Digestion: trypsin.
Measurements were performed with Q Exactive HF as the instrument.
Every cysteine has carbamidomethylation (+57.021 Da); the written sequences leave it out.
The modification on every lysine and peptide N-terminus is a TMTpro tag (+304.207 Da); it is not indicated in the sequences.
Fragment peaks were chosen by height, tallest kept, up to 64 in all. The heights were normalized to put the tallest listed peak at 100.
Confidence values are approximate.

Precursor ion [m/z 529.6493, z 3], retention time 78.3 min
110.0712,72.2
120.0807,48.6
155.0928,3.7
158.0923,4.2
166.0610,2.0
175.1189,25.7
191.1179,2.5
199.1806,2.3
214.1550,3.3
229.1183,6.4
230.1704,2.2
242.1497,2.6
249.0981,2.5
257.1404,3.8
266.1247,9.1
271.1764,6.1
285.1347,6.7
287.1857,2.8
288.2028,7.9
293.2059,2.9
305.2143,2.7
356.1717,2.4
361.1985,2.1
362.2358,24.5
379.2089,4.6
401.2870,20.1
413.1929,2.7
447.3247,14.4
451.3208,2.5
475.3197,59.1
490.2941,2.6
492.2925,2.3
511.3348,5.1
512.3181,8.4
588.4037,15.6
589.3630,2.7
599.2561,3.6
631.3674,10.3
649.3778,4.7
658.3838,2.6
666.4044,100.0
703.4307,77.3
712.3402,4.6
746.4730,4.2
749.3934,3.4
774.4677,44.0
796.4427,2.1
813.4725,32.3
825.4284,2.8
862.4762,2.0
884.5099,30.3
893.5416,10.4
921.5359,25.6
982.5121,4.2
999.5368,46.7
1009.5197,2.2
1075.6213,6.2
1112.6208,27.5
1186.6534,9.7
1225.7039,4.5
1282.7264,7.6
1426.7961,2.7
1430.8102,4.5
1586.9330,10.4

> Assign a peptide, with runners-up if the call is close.
1. GIIDAFHQIIR (confidence 0.99)

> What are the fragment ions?
666.4044,y5
703.4307,b4
110.0712,H immonium
475.3197,b2
120.0807,F immonium
999.5368,y8
774.4677,b5
813.4725,y6
884.5099,y7
1112.6208,y9
175.1189,y1
921.5359,b6
362.2358,b1
401.2870,y3
588.4037,b3
447.3247,a2
1586.9330,precursor
893.5416,a6
1186.6534,b8
266.1247,internal HQ
512.3181,y4-NH3
288.2028,y2
285.1347,internal FH
229.1183,internal ID
271.1764,y2-NH3
511.3348,y4-H2O
649.3778,y5-NH3
379.2089,internal HQI
1225.7039,y10
746.4730,a5
982.5121,y8-NH3
158.0923,y1-NH3
257.1404,internal FH-CO
214.1550,internal QI-CO
413.1929,internal FHQ
305.2143,cleaved tag
242.1497,internal QI
356.1717,internal AFH
492.2925,internal HQII
796.4427,y6-NH3

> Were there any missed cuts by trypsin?
Zero.